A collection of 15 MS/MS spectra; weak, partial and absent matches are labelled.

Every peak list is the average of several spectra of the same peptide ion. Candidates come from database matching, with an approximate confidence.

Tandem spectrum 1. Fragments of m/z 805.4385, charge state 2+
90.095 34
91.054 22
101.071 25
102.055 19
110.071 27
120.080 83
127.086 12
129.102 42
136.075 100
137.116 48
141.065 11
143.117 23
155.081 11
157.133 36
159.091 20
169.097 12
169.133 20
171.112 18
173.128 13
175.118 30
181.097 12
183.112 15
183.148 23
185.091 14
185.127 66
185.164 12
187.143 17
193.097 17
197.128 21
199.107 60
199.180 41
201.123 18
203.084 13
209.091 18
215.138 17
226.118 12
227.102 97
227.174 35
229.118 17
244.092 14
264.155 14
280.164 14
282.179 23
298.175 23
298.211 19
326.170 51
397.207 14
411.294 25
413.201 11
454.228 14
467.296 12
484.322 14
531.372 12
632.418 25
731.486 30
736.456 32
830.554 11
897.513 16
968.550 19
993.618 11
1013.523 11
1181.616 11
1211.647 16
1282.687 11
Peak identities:
- 175.118: y1+
- 484.322: y4+
- 897.513: y8+
- 968.550: y9+
- 1211.647: y11+
- 467.296: y4-NH3+
- 102.055: a1+
- 159.091: imm W
Possible peptides:
  EGVA[Trimethyl]GWAGENLPLVR | probable, 90%
Modifications: trimethylation on A4
Chemical formula: C73H116N20O21
Stretches of unproven order: E1-A4, G5-W6, G8-L11, P12-V14

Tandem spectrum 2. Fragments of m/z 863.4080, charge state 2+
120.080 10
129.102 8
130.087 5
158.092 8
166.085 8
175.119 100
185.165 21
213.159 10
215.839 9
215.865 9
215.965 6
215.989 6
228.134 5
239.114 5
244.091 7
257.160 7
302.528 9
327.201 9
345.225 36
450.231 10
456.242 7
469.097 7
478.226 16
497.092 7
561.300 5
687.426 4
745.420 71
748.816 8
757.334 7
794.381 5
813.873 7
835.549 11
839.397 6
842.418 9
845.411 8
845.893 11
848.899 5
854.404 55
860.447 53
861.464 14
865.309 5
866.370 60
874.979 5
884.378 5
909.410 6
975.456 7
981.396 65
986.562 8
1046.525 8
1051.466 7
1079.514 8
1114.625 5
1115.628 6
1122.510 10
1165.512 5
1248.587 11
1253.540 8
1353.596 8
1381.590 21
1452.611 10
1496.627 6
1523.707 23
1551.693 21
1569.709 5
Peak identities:
- 175.119: y1+
- 345.225: y3+
- 561.300: y5+
- 745.420: y7+
- 860.447: y8+
- 1248.587: y12+
- 757.334: y14++
- 813.873: y15++
- 213.159: b2+
- 327.201: b3+
- 478.226: b4+
- 866.370: b8+
- 981.396: b9+
- 1165.512: b11+
- 1381.590: b13+
- 1551.693: b15+
- 158.092: y1-NH3+
- 257.160: y2-NH3+
- 1496.627: y14-NH3+
- 748.816: y14-NH3++
- 185.165: a2+
- 450.231: a4+
- 1353.596: a13+
- 1523.707: a15+
- 854.404: precursor-H2O++
- 228.134: internal LN
- 861.464: y8+ iso1
Possible peptides:
  VLNEMAADDALSEAVR with a sodium ion in place of a proton (+21.982 Da); the site is not settled | secure, 99%

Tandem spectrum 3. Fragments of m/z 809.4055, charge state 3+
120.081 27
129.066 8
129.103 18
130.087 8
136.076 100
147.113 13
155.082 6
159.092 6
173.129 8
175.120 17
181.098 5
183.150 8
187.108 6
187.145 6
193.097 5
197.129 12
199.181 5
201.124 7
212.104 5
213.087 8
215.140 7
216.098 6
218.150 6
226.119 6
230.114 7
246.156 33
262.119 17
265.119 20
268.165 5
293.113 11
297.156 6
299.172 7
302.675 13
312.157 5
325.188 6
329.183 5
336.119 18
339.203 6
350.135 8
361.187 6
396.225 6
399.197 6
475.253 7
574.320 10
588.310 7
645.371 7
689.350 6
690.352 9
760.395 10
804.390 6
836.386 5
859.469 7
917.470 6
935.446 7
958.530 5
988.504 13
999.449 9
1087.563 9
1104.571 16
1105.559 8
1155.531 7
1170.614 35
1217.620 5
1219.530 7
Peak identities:
- 147.113: y1+
- 218.150: y2+
- 475.253: y4+
- 574.320: y5+
- 689.350: y6+
- 836.386: y7+
- 999.449: y8+
- 1219.530: y10+
- 129.066: b2+
- 129.103: y1-H2O+
- 130.087: y1-NH3+
- 201.124: y2-NH3+
- 329.183: y3-H2O+
- 935.446: y8-CH4SO+
- 1155.531: y10-CH4SO+
- 299.172: internal ALGG
- 136.076: imm Y
Possible peptides:
  GALIGAAAGAALGGGVGYYM[Oxidation]DVQEAK | probable, 90%
Modifications: oxidation on M20
Chemical formula: C106H168N28O35S
Stretches of unproven order: G1-A2, L3-V16, G17-Y18, Q23-E24

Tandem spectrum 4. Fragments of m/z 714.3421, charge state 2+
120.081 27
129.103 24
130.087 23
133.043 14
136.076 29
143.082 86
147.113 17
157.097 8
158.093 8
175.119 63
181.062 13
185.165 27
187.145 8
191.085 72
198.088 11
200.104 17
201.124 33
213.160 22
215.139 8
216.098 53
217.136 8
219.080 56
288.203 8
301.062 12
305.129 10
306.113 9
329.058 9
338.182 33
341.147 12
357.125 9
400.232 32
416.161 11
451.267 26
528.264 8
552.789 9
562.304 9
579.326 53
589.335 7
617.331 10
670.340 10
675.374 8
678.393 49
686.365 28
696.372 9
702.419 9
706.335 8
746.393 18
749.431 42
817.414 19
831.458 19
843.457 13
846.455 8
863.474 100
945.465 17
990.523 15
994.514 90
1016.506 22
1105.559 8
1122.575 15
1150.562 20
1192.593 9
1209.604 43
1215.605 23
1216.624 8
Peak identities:
- 175.119: y1+
- 338.182: y2+
- 451.267: y3+
- 579.326: y4+
- 678.393: y5+
- 749.431: y6+
- 863.474: y7+
- 994.514: y8+
- 1122.575: y9+
- 1209.604: y10+
- 219.080: b2+
- 306.113: b3+
- 158.093: y1-NH3+
- 562.304: y4-NH3+
- 846.455: y7-NH3+
- 416.161: b4-H2O+
- 191.085: a2+
- 198.088: internal SQ-H2O
- 216.098: internal SQ
- 136.076: imm Y
Possible peptides:
  SMSQMNAVQLYR | secure, 99%
Modifications: none
Chemical formula: C59H98N18O19S2
Stretches of unproven order: S1-M2

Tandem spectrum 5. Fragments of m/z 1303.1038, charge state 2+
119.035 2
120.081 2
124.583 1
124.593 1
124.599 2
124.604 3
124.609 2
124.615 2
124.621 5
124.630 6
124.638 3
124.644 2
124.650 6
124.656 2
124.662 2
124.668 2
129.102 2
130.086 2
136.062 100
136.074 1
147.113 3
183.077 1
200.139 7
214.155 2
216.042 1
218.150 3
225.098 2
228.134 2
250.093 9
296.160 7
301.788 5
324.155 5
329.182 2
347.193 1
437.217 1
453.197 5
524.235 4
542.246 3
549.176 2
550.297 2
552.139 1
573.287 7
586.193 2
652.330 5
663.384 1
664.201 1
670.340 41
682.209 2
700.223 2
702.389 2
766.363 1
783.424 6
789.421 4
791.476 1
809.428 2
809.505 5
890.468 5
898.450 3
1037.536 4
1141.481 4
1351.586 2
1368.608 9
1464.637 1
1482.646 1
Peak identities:
- 147.113: y1+
- 218.150: y2+
- 347.193: y3+
- 573.287: y5+
- 670.340: y6+
- 783.424: y7+
- 898.450: y8+
- 1141.481: y9+
- 1368.608: y11+
- 129.102: y1-H2O+
- 130.086: y1-NH3+
- 200.139: y2-H2O+
- 329.182: y3-H2O+
- 652.330: y6-H2O+
- 1351.586: y11-NH3+
- 324.155: internal PPE
- 453.197: internal PPEE
- 524.235: internal PPEEA
- 586.193: internal NLY[Phospho]D
- 136.074: imm Y
- 216.042: imm Y(ph)
Possible peptides:
  NKIHPGEAM[Oxidation]DKNLY[Phospho]DLPPEEAK | probable, 90%
Modifications: oxidation on M9 and phosphorylation on Y14
Chemical formula: C110H174N29O40PS
Stretches of unproven order: N1-K11, N12-L13, P18-E19

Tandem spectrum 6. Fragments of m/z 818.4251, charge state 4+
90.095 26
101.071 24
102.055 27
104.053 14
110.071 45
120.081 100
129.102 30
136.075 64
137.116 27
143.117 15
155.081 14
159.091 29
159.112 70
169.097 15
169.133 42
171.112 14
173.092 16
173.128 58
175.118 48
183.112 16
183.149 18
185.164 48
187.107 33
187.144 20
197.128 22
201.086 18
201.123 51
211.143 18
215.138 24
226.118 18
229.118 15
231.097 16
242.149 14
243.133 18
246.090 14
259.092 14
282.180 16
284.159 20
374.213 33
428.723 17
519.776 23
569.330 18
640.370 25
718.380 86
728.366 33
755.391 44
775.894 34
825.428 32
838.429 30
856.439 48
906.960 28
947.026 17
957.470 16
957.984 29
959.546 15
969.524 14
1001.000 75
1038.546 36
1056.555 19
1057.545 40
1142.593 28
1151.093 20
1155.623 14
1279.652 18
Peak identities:
- 175.118: y1+
- 374.213: y4+
- 728.366: y7+
- 718.380: y13++
- 775.894: y14++
- 825.428: y15++
- 906.960: y16++
- 1001.000: y18++
- 1057.545: y19++
- 169.097: b2-NH3+
- 101.071: imm Q
- 102.055: imm E
- 104.053: imm M
- 110.071: imm H
- 136.075: imm Y
Possible peptides:
  KGET[Acetyl]LADTISVISTYVDAIVMRHPQEGAAR | probable, 90%
Modifications: acetylation on T4
Chemical formula: C141H232N40O47S
Stretches of unproven order: K1-V11, S13-T14, A18-H23, P24-E26, G27-A29

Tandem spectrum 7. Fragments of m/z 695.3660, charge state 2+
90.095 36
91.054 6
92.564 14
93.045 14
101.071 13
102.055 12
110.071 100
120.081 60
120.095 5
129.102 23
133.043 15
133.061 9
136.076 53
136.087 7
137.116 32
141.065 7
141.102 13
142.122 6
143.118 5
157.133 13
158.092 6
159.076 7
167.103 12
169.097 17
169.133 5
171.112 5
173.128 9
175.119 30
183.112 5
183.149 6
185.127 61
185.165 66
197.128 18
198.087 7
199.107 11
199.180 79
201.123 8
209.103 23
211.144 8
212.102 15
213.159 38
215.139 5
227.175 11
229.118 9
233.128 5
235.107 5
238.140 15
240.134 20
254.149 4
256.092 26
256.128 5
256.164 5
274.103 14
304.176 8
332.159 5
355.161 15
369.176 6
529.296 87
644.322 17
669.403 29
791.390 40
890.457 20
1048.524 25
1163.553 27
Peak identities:
- 185.127: y1+
- 256.164: y2+
- 529.296: y5+
- 644.322: y6+
- 791.390: y7+
- 890.457: y8+
- 1048.524: y10+
- 1163.553: y11+
- 227.175: b2+
- 199.180: a2+
- 256.092: internal DGT-H2O
- 274.103: internal DGT
- 120.081: imm F
Possible peptides:
  LIDGTVFDSSVAR[Label:13C(6)15N(4)] | secure, 99%
Modifications: a heavy SILAC label on R13
Chemical formula: C54[13C]6H98N12[15N]4O21
Stretches of unproven order: G4-T5, S9-V11

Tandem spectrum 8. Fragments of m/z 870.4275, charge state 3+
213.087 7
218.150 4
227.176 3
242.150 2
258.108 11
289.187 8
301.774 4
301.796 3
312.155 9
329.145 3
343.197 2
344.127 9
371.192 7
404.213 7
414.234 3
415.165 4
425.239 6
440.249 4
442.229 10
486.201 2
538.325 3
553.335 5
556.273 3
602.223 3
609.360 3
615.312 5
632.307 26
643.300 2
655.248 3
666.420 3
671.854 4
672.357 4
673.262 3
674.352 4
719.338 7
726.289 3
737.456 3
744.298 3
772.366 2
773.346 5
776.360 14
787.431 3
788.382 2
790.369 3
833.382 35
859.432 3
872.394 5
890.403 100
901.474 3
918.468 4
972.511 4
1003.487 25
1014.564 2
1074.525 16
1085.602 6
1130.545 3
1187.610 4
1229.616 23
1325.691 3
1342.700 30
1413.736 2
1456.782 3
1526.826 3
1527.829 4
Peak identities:
- 218.150: y2+
- 289.187: y3+
- 404.213: y4+
- 632.307: y6+
- 719.338: y7+
- 776.360: y8+
- 833.382: y9+
- 890.403: y10+
- 1003.487: y11+
- 1074.525: y12+
- 1187.610: y13+
- 258.108: b3+
- 371.192: b4+
- 442.229: b5+
- 556.273: b6+
- 872.394: y10-H2O+
- 772.366: b8-H3PO4+
- 343.197: a4+
- 414.234: a5+
- 213.087: internal PD
- 227.176: internal II
- 242.150: internal ALG
- 312.155: internal PDV
- 344.127: internal PMD
- 415.165: internal PMDA
- 425.239: internal PDVI
- 440.249: internal KPDV
- 486.201: internal PMDAA
- 538.325: internal PDVII
- 609.360: internal PDVIIA
Possible peptides:
  GAELANS[Phospho]FKPDVIIALGGGSPMDAAK | uncertain, 55%
  GAELANSFKPDVIIALGGGS[Phospho]PMDAAK | uncertain, 45%
The peaks do not settle the modification site.

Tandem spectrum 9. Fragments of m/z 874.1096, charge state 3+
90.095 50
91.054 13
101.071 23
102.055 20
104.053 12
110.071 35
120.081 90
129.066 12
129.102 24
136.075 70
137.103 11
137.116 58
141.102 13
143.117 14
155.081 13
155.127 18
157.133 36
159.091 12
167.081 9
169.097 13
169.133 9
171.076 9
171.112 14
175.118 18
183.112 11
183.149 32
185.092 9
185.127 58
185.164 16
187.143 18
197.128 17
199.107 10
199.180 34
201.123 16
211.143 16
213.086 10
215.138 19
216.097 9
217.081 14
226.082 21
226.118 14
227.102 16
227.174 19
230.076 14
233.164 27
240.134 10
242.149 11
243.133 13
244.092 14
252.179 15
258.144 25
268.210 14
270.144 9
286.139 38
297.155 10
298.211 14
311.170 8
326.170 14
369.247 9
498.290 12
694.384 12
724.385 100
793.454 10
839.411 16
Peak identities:
- 185.127: y1+
- 298.211: y2+
- 369.247: y3+
- 498.290: y4+
- 724.385: y6+
- 839.411: y7+
- 217.081: b2+
- 694.384: b6+
- 793.454: b7+
- 102.055: imm E
- 104.053: imm M
Possible peptides:
  TDLDK[Label:13C(6)15N(2)]LVIEMETNGTIDPEEAIR[Label:13C(6)15N(4)] | probable, 90%
Modifications: a heavy SILAC label on K5 and a heavy SILAC label on R23
Chemical formula: C98[13C]12H184N22[15N]6O42S
Stretches of unproven order: T1-D2, L3-L6, I8-I16, P18-E19

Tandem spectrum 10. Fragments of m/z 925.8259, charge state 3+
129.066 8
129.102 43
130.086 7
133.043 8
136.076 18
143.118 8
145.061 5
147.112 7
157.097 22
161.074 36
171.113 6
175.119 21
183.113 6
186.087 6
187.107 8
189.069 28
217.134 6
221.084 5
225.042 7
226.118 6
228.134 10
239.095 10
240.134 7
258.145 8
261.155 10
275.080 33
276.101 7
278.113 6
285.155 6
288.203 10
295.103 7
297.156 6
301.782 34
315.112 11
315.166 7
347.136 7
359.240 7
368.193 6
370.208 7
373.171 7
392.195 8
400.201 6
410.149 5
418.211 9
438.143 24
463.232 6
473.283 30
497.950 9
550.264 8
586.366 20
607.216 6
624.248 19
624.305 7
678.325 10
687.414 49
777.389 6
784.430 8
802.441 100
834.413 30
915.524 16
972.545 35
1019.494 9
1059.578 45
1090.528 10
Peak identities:
- 175.119: y1+
- 288.203: y2+
- 359.240: y3+
- 473.283: y4+
- 586.366: y5+
- 687.414: y6+
- 802.441: y7+
- 915.524: y8+
- 972.545: y9+
- 1059.578: y10+
- 784.430: y7-H2O+
- 240.134: internal SGL-H2O
- 258.145: internal SGL
- 373.171: internal SGLD
Possible peptides:
  LDIDVILLDLNM[Oxidation]KGM[Oxidation]SGLDTLNALR | probable, 90%
Modifications: oxidation on M12 and oxidation on M15
Chemical formula: C119H207N31O40S2
Stretches of unproven order: L1-M15

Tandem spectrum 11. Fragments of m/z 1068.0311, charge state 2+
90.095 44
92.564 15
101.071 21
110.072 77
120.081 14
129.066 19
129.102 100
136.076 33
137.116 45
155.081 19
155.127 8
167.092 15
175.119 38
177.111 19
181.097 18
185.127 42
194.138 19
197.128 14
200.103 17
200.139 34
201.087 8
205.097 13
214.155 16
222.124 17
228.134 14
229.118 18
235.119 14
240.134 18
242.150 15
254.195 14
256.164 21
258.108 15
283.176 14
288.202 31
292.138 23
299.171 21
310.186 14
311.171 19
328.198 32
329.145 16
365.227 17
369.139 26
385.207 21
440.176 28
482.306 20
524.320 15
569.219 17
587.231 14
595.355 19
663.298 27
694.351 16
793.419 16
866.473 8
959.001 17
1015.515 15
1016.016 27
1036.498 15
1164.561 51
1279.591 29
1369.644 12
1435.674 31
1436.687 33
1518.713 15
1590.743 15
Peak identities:
- 175.119: y1+
- 288.202: y2+
- 694.351: y5+
- 793.419: y6+
- 1036.498: y8+
- 1164.561: y10+
- 1279.591: y11+
- 1435.674: y13+
- 200.139: b2+
- 328.198: b3+
- 310.186: b3-H2O+
- 311.171: b3-NH3+
- 329.145: internal GVDG
- 101.071: imm Q
- 136.076: imm Y
- 1436.687: y13+ iso1
Possible peptides:
  AKQIAM[Carbamidomethyl]GVDGANEVYNEIR | secure, 99%
Modifications: carbamidomethylation on M6
Chemical formula: C90H147N27O31S
Stretches of unproven order: A1-K2, I4-M6, G7-V8, G10-A11, N12-E13, Y15-E17

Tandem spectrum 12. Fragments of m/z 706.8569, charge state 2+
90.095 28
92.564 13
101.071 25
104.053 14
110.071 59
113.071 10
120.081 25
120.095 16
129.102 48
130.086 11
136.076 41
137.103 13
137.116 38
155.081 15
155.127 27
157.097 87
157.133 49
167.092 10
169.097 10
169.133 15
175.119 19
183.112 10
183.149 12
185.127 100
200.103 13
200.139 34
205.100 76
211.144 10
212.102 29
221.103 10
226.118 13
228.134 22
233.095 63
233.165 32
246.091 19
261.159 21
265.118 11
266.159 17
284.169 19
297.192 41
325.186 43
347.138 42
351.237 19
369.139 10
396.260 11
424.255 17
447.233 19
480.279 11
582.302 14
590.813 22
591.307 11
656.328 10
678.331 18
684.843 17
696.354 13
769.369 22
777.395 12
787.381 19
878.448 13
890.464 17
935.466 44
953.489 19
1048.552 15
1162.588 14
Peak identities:
- 185.127: y1+
- 351.237: y2+
- 480.279: y3+
- 696.354: y5+
- 953.489: y8+
- 590.813: y10++
- 656.328: y11++
- 233.095: b2+
- 347.138: b3+
- 591.307: y4-H2O+
- 582.302: y10-NH3++
- 205.100: a2+
- 104.053: imm M
Possible peptides:
  TMNLGTVSEER[Label:13C(6)15N(4)]R[Label:13C(6)15N(4)] | secure, 99%
Modifications: a heavy SILAC label on R11 and a heavy SILAC label on R12
Chemical formula: C43[13C]12H97N11[15N]8O21S
Stretches of unproven order: G5-V7, S8-E9

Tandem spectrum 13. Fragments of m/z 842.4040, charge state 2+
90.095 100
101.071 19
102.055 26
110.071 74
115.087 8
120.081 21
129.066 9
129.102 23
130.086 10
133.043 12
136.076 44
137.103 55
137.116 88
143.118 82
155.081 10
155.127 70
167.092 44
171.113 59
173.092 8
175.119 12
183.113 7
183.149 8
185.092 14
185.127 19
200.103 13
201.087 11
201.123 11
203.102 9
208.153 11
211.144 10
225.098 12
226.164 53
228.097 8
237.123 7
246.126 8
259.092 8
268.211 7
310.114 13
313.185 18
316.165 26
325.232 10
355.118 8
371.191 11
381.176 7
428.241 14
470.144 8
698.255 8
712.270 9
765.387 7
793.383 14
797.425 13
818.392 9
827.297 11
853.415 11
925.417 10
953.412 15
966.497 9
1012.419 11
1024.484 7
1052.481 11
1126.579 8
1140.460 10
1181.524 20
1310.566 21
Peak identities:
- 171.113: b2+
- 371.191: b4+
- 793.383: b7+
- 953.412: b8+
- 1052.481: b9+
- 1181.524: b10+
- 129.102: y1-H2O+
- 130.086: y1-NH3+
- 201.123: y2-NH3+
- 143.118: a2+
- 765.387: a7+
- 925.417: a8+
- 1024.484: a9+
- 470.144: internal DH[Carbamidomethyl]C[Carbamidomethyl]
- 102.055: imm E
- 110.071: imm H
- 133.043: imm C(cam)
Possible peptides:
  AVEALDH[Carbamidomethyl]C[Carbamidomethyl]VEE[Carbamidomethyl]VAK | uncertain, 60%
  AVEALDH[Carbamidomethyl]C[Carbamidomethyl]VE[Carbamidomethyl]EVAK | outside chance, 15%
  AVEALD[Carbamidomethyl]HC[Carbamidomethyl]VEE[Carbamidomethyl]VAK | outside chance, 10%
The peaks do not settle the modification site.

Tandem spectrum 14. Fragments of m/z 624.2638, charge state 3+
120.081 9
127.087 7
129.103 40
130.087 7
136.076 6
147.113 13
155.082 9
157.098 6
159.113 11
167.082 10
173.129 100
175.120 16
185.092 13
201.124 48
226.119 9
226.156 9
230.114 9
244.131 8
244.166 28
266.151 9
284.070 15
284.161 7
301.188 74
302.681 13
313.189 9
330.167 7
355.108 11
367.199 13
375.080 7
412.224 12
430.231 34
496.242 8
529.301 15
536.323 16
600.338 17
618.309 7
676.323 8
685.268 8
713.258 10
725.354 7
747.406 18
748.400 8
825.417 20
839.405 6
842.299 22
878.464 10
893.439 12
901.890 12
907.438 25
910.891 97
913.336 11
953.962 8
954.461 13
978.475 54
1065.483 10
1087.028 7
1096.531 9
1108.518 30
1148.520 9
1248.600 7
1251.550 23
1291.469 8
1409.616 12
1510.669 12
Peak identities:
- 147.113: y1+
- 244.166: y2+
- 301.188: y3+
- 430.231: y4+
- 529.301: y5+
- 600.338: y6+
- 747.406: y7+
- 907.438: y8+
- 978.475: y9+
- 618.309: y11++
- 129.103: y1-H2O+
- 130.087: y1-NH3+
- 226.156: y2-H2O+
- 284.161: y3-NH3+
- 412.224: y4-H2O+
- 120.081: imm F
- 748.400: y7+ iso1
Possible peptides:
  C[Carbamidomethyl]CAADDKEAC[Carbamidomethyl]FAVEGPK | secure, 99%
Modifications: carbamidomethylation on C1 and carbamidomethylation on C10
Chemical formula: C76H119N21O28S3
Stretches of unproven order: C1-D6, K7-E8

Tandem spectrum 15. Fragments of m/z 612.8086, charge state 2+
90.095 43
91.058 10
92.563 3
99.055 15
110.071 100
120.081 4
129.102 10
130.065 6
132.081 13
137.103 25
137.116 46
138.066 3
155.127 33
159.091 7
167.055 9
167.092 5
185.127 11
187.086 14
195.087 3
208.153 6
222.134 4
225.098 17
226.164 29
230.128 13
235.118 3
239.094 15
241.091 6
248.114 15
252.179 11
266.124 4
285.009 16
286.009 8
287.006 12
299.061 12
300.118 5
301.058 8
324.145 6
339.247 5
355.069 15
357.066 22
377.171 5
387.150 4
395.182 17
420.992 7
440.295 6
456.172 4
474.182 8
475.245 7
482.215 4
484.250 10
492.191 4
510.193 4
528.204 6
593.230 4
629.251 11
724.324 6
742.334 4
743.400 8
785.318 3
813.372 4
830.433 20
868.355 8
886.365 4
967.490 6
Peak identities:
- 155.127: y1+
- 226.164: y2+
- 339.247: y3+
- 440.295: y4+
- 743.400: y7+
- 830.433: y8+
- 967.490: y9+
- 484.250: y9++
- 395.182: b3+
- 482.215: b4+
- 785.318: b7+
- 886.365: b8+
- 137.116: y1-H2O+
- 208.153: y2-H2O+
- 475.245: y9-H2O++
- 377.171: b3-H2O+
- 868.355: b8-H2O+
- 230.128: a2+
- 110.071: imm H
- 159.091: imm W
Possible peptides:
  AWHSSSETIAK[Label:13C(6)15N(2)] | secure, 99%
Modifications: a heavy SILAC label on K11
Chemical formula: C47[13C]6H81N13[15N]2O18
Stretches of unproven order: A1-W2, S5-E7

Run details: The sample derives from Escherichia coli. Which fragmentation method? HCD.